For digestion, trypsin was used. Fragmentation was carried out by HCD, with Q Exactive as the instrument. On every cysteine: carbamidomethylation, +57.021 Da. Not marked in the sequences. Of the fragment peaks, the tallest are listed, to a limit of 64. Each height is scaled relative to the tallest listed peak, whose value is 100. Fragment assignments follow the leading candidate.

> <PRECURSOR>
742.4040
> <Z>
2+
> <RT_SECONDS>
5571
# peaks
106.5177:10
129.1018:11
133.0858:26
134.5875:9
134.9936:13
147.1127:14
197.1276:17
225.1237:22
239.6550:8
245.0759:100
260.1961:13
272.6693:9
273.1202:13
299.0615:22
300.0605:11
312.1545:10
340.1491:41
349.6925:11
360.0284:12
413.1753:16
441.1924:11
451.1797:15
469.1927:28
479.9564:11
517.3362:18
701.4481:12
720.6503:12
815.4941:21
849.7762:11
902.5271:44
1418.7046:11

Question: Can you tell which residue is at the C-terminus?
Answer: Lysine, K.

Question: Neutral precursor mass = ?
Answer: 1482.793 Da, the result of (m/z minus 1.00728) times 2.

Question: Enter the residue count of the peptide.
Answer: Number of residues: 15.

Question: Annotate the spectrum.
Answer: y1 (147.11), y2 (260.20), y5 (517.34), y7 (701.45), y9 (815.49), y10 (902.53), b2 (225.12), b3 (340.15), b4 (469.19), y1-H2O (129.10), b4-H2O (451.18), a2 (197.13), a3 (312.15), int(DE) (245.08), int(SGGA) (273.12)

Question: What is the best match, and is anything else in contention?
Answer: [Gln->pyro-Glu]-QLDELSGGAISAVLK, probability 0.99

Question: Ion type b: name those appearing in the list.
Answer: b2, b3 and b4.

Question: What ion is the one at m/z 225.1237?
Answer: Ion: b2. m/z: 225.1237. Corresponds to the first 2 residues (QL), charge 1+.

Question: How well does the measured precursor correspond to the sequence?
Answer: +0.3 ppm, based on a calculated m/z of 742.4038.

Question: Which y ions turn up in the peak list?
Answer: y1, y2, y5, y7, y9 and y10.